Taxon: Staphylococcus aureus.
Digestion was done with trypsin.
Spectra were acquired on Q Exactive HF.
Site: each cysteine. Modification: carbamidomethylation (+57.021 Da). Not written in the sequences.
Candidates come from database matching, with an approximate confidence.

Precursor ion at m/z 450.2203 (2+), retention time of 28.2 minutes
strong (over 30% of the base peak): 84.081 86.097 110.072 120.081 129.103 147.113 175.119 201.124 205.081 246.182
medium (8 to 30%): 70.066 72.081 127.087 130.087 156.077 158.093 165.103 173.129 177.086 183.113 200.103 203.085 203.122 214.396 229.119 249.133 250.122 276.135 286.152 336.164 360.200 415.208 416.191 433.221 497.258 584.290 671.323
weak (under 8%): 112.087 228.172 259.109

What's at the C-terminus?
Arginine (R).

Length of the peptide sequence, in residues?
A total of 8 residues.

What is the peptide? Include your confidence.
1. DLSSHNAR (confident)

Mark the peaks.
L/I immonium (86.097) | H immonium (110.072) | R-NH3 immonium (112.087) | y1-NH3 (158.093) | y1 (175.119) | a2 (201.124) | b2 (229.119) | y4²⁺ (249.133) | y6²⁺ (336.164) | y3 (360.200) | y4 (497.258) | y5 (584.290) | y6 (671.323)